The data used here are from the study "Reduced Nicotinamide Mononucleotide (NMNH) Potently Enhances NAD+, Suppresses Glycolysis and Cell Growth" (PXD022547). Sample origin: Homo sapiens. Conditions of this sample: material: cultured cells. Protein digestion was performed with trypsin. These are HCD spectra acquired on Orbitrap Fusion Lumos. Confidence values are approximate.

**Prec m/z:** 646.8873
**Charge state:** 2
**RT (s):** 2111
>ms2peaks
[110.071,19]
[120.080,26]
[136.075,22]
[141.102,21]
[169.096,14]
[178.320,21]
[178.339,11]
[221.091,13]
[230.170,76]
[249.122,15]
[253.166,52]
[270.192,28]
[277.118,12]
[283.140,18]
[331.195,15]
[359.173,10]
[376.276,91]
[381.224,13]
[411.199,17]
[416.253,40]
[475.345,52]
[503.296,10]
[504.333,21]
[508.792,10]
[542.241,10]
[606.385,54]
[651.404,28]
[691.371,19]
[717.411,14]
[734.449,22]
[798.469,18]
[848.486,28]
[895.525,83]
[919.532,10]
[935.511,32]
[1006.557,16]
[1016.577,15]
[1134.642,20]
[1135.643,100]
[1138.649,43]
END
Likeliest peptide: LRQPFFQK[TMT6plex] 99%
Backbone bonds with an ion: 6 of 7
Neutral mass: 1291.760 Da
Order not fixed by the main ion series: L1-R2
Marked peaks: [(120.08, "imm. F"), (230.17, "tag ion"), (253.17, "b2-NH3"), (270.19, "b2"), (376.28, "y1"), (381.22, "b3-NH3"), (504.33, "y2"), (651.40, "y3"), (798.47, "y4"), (895.53, "y5"), (1006.56, "y6-NH3")]